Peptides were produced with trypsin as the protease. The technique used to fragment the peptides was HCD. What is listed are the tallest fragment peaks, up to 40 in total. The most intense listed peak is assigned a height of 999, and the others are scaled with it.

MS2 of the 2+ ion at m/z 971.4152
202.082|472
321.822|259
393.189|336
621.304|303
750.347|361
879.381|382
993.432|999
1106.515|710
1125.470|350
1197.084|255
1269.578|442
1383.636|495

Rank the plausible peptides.
- SNNNENYINEEVESMR, confident, 99%

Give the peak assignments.
993.43  y8
1106.52  y9
1383.64  y11
202.08  b2
1269.58  y10
879.38  y7
750.35  y6
393.19  y3
621.30  y5

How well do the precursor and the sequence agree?
Computed m/z 971.4158, giving -0.6 ppm error.

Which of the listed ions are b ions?
b2.

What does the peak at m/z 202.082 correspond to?
The peak at m/z 202.082 comes from b2, that is, the first 2 residues (SN), charge 1+.

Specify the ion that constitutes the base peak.
m/z 993.432 represents y8, namely the last 8 residues (NEEVESMR), charge 1+.